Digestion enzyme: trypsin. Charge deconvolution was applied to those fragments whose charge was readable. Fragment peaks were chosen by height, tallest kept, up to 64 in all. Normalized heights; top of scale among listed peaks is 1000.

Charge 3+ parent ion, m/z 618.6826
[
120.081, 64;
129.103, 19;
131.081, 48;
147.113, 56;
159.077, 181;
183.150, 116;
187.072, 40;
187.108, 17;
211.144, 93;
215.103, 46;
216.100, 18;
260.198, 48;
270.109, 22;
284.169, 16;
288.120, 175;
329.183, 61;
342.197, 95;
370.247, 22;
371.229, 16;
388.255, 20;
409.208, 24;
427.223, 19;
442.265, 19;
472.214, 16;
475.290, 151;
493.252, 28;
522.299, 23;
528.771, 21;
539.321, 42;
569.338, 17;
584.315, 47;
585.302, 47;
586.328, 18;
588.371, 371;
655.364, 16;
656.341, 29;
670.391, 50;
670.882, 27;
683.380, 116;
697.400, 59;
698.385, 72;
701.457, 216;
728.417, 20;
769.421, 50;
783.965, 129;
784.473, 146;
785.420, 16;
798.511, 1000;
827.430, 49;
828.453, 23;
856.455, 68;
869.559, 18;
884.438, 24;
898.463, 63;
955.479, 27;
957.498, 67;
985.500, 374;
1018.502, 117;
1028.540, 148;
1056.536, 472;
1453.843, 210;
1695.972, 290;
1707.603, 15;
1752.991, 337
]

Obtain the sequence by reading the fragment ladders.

Precursor neutral mass is 1853.026 Da (m/z 618.6826, charge state 3+).

Stepping through the y ions from the C-terminus, beginning from water plus a proton (19.018):
y1 147.113: +128.095 = K
y2 260.198: +113.085 = L/I
y3 388.255: +128.057 = Q
y4 475.290: +87.035 = S
y5 588.371: +113.081 = L/I
y6 701.457: +113.086 = L/I
y7 798.511: +97.054 = P
y 1453.843: +655.332 = an open gap
y 1695.972: +242.129 = possibly E + L/I, or K + N (order not shown)
y 1752.991: +57.019 = G
What is left from the last y ion to MH+: 101.04 = T

Series: b; read from: N-terminus; start: a proton (1.007):
b2 159.077: +158.070 = possibly A + S, or G + T (order not shown)
b3 288.120: +129.043 = E
b 670.391: +382.271 = an open gap
b 856.455: +186.064 = possibly W, or A + D, or E + G (order not shown)
b 985.500: +129.045 = E
b 1056.536: +71.036 = A

Given the precursor mass, the b ion at 288.120 and the y ion at 1453.843 break bonds that are 113.08 apart: L/I
Given the precursor mass, the b ion at 670.391 and the y ion at 1453.843 break bonds that are 269.19 apart: possibly L/I + R (order not shown)

Together the steps give TGEL<gap 269.19><gap 186.064>EAPLLSQLK, with each open stretch written as its mass. L = Leu or Ile.

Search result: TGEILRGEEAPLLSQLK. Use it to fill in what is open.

269.19 = LR (calculated 269.185)
186.064 = GE (calculated 186.064)
Calculated mass 1853.026 Da; observed 1853.026 Da.

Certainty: 0.99
Annotated peaks:
147.113 → y1
260.198 → y2
388.255 → y3
475.290 → y4
588.371 → y5
701.457 → y6
798.511 → y7
670.882 → y12++
1453.843 → y13
783.965 → y14++
1695.972 → y15
1752.991 → y16
159.077 → b2
288.120 → b3
670.391 → b6
856.455 → b8
985.500 → b9
493.252 → b9++
1056.536 → b10
528.771 → b10++
129.103 → y1-H2O
370.247 → y3-H2O
371.229 → y3-NH3
584.315 → y11-NH3++
270.109 → b3-H2O
131.081 → a2
957.498 → a9
1028.540 → a10
183.150 → int(PL-CO)
187.072 → int(GE)
211.144 → int(PL)
216.100 → int(SQ)
329.183 → int(LSQ)
442.265 → int(LLSQ)
472.214 → int(RGEE)
539.321 → int(PLLSQ)
784.473 → y14++ iso1